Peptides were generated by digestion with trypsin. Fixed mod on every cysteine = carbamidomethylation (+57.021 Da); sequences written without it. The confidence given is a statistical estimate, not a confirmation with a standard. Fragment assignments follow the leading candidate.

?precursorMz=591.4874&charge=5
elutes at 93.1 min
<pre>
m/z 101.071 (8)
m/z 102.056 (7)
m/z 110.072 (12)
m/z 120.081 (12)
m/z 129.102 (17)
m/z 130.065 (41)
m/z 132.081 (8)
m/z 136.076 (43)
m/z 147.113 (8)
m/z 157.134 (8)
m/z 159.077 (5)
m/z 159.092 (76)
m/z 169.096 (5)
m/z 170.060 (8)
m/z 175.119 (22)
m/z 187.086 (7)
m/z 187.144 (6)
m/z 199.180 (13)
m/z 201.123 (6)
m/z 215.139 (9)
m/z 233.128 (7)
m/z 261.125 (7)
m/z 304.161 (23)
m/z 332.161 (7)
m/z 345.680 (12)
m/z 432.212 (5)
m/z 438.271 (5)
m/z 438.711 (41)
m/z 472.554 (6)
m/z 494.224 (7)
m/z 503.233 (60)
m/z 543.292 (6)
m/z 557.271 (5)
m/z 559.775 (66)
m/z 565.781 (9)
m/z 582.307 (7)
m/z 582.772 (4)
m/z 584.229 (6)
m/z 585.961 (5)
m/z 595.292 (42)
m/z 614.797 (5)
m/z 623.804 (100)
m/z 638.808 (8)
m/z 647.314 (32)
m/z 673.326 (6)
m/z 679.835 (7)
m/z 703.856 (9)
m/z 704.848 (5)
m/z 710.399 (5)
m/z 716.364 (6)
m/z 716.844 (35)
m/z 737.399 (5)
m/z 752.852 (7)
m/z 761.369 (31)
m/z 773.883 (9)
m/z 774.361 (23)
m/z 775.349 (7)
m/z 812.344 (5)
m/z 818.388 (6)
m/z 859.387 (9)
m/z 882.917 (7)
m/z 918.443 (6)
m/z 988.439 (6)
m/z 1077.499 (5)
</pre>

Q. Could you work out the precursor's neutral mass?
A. The expression (m/z − 1.00728) × 5 evaluates to 2952.401 Da.

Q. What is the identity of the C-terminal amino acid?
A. The residue is arginine (R).

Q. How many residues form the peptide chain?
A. It has 25 residues.

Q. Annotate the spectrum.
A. 175.12 = y1 | 304.16 = y2 | 345.68 = y5^2+ | 438.71 = y7^2+ | 503.23 = y8^2+ | 559.78 = y9^2+ | 595.29 = y10^2+ | 623.80 = y11^2+ | 716.84 = y12^2+ | 774.36 = y13^2+ | 261.13 = b2 | 332.16 = b3 | 582.31 = b5 | 710.40 = b6 | 647.31 = b11^2+ | 703.86 = b12^2+ | 761.37 = b13^2+ | 882.92 = b15^2+ | 918.44 = b16^2+ | 673.33 = y5-NH3 | 859.39 = y7-NH3 | 988.44 = y8-NH3 | 494.22 = y8-H2O^2+ | 614.80 = y11-H2O^2+ | 752.85 = b13-NH3^2+ | 233.13 = a2 | 169.10 = internal PA | 584.23 = internal PENQD | 101.07 = Imm-Q | 102.06 = Imm-E | 110.07 = Imm-H | 136.08 = Imm-Y | 159.09 = Imm-W

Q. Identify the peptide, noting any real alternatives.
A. YPALHKPENQDIDWGALEGETREER
Estimated probability: 99%
Next best: none

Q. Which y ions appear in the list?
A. y1, y2, y5, y7, y8, y9, y10, y11, y12 and y13.

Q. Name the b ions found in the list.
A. b2, b3, b5, b6, b11, b12, b13, b15 and b16.